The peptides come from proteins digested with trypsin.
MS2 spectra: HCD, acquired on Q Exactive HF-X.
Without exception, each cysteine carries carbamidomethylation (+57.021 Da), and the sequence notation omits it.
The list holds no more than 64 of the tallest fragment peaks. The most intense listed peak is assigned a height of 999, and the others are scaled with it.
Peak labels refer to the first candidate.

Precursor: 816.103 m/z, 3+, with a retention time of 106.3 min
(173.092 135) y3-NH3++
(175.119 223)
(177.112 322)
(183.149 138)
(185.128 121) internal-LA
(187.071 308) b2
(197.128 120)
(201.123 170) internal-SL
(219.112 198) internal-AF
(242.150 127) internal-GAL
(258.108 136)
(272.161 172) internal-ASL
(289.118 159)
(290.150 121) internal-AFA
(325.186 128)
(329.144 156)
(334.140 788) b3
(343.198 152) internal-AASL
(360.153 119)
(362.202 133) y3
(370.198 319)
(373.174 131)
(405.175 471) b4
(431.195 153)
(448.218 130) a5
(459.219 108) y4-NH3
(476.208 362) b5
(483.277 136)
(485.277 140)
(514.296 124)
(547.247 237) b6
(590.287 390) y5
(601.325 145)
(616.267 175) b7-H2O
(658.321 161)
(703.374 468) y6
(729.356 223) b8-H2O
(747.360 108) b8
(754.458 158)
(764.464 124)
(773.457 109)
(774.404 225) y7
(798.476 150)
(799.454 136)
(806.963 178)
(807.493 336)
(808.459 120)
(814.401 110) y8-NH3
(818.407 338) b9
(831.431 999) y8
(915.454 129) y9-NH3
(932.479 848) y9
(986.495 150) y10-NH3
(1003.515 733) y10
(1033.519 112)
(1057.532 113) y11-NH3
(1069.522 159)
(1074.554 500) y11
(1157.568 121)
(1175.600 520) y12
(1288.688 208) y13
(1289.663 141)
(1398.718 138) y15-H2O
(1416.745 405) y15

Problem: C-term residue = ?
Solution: Lysine (K)

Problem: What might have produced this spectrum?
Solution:
1) DAFAAASLALVGALTAATGALNNSQK 99%

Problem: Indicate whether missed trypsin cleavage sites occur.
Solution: Missed sites: 0.

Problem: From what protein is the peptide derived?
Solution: Uncharacterized protein (Esi_0006_0175, D8LQK9), residues 987 to 1012.

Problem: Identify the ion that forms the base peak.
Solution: m/z 831.431 corresponds to y8, i.e. the last 8 residues (GALNNSQK), charge 1+.

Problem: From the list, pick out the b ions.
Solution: b2, b3, b4, b5, b6, b8 and b9.